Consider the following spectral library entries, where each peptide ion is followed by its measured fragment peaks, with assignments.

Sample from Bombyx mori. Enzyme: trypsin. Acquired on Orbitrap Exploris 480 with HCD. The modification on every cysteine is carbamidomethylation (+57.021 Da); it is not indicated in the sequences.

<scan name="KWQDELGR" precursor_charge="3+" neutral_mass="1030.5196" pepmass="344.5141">
<peak_mz>112.087 115.087 116.071 120.081 127.087 128.107 129.103 130.050 130.065 130.086 132.081 132.978 136.076 143.118 146.097 147.113 155.082 157.134 158.093 159.092 170.061 171.113 172.109 173.093 175.120 186.124 192.015 195.113 197.128 200.619 201.124 203.119 212.140 215.115 228.663 232.141 240.135 245.077 258.145 262.152 276.156 288.204 290.147 296.173 298.155 310.188 315.184 328.200 375.236 400.231 430.169 443.242 446.262 456.258 457.256 474.270 476.225 488.323 540.289 541.236 547.314 558.268 592.271 687.310</peak_mz>
<rel_int>7.1 5.8 9.5 15.9 4.4 5.3 42.8 9.6 19.1 7.5 3.6 4.7 4.9 7.4 3.7 12.2 5.6 8.0 21.8 13.0 7.6 6.7 4.8 6.3 51.6 8.2 5.1 6.1 7.7 4.3 4.2 4.2 4.9 18.3 4.1 100.0 5.4 4.6 8.6 7.5 5.3 3.7 5.2 3.9 8.7 4.1 12.6 7.3 7.6 5.1 3.7 11.2 10.2 11.8 7.4 7.1 8.9 6.0 5.2 8.0 4.1 19.8 13.5 4.2</rel_int>
<label>"R-NH3 immonium" "" "" "" "" "" "" "" "" "" "" "" "" "internal LG-CO" "" "" "" "" "b2²⁺" "W immonium" "" "internal LG" "" "" "y1" "" "" "" "" "" "" "" "" "y2-NH3" "" "y2" "" "internal DE" "" "" "" "" "" "" "b2-NH3" "" "b2" "y3-NH3" "" "" "" "b3" "" "y4-H2O" "" "y4" "" "" "" "b4-NH3" "" "b4" "" "b5"</label>
</scan>
Posterior probability: 0.99